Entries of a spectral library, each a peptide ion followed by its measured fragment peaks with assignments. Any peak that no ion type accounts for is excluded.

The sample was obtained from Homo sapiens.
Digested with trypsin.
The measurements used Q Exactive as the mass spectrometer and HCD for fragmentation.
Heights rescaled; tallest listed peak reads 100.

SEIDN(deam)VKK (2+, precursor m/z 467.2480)
(72.0816 15.3) imm. V
(84.0815 18.6) imm. K-NH3
(86.0971 50.1) imm. L/I
(129.1024 49.6) y(1)-H2O
(130.0862 13.0) y(1)-NH3
(147.1130 27.9) y(1)
(189.0870 100.0) a(2)
(199.0702 2.6) b(2)-H2O
(217.0820 92.4) b(2)
(228.1709 2.5) internal VK
(257.1980 3.3) y(2)-H2O
(275.2081 18.6) y(2)
(330.1655 3.0) b(3)
(344.1457 8.6) internal IDN(deam)
(359.2118 9.8) y(6)(2+)
(374.2780 11.2) y(3)
(414.7282 10.5) y(7)-H2O(2+)
(443.2136 3.0) internal IDN(deam)V
(489.3023 10.9) y(4)
(604.3309 31.5) y(5)
(717.4142 62.0) y(6)
(846.4590 2.7) y(7)
Chance of being right: 99%